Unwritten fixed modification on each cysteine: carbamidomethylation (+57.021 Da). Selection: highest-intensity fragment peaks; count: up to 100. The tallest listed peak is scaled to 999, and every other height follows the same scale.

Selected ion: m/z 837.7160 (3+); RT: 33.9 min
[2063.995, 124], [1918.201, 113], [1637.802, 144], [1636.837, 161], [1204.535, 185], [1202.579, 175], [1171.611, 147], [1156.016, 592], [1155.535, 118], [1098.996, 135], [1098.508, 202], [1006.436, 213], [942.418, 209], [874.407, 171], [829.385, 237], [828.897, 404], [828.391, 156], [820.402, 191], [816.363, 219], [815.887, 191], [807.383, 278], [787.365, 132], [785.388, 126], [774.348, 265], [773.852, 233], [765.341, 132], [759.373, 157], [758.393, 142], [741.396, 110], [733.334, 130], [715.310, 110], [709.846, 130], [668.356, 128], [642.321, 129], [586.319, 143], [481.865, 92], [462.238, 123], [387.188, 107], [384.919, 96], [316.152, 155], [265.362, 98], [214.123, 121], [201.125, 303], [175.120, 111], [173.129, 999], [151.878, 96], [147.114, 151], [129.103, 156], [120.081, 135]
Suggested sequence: TVDALQFHEEHGEVCPAQ(+0.98)WEK
Estimated confidence: probable, 85%
Formula: C110H159N29O37S
Mass error: +3.6 ppm
Cleavages seen: 9 of 20
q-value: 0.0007
Ions assigned:
a2: 173.129
y19++: 1156.016
b2: 201.125
y16++: 1006.436
y15++: 942.418
y18++: 1098.508
y10: 1204.535
y6: 759.373
y1-H2O: 129.103
b3: 316.152
y1: 147.114
imm F: 120.081
y3: 462.238
b4: 387.188

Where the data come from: enzyme=trypsin. Measured on LTQ Orbitrap Elite (HCD).